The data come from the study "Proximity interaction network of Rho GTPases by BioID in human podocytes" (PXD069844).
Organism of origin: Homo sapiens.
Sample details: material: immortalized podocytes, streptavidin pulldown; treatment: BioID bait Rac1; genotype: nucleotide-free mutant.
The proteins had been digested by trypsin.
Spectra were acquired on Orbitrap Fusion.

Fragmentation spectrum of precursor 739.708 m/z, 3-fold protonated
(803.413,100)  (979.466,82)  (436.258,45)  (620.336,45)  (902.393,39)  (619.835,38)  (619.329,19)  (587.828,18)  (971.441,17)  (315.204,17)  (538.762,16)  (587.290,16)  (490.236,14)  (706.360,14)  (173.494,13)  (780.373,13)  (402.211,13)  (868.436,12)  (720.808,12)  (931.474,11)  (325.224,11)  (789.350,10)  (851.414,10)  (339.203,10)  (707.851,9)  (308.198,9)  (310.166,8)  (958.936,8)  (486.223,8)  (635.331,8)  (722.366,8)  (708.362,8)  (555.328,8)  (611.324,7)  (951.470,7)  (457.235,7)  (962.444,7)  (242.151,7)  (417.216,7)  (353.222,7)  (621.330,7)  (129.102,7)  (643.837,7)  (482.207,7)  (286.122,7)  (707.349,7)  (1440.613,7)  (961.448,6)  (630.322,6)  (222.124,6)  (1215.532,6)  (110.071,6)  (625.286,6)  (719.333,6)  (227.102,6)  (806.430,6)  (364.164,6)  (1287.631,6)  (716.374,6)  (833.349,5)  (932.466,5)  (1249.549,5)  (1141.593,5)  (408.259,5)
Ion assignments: 619.329: y5, 310.166: y5++, 706.360: y6, 803.413: y7, 402.211: y7++, 931.474: y8, 619.835: y11++, 242.151: b2, 635.331: b5, 722.366: b6, 851.414: b7, 979.466: b8, 490.236: b8++, 538.762: b9++, 587.290: b10++, 643.837: b11++, 707.851: b12++, 555.328: y5-CH4SO, 457.235: y8-H2O++, 611.324: y11-NH3++, 961.448: b8-H2O, 962.444: b8-NH3, 951.470: a8, 308.198: internal PPL, 339.203: internal PLQ, 436.258: internal QPPL, 110.071: immonium H, 620.336: y11++ 13C
Putative IDs:
#1 LQQQHSEQPPLQPSPVM(ox)TR	99%
Chemical formula: C94H153N29O31S; Calculated monoisotopic mass: 2216.1008 Da; Intensity explained: 62%; Bonds covered: 11 of 18; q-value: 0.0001; Protein's organism: Homo sapiens; Observed mass: 2216.102 Da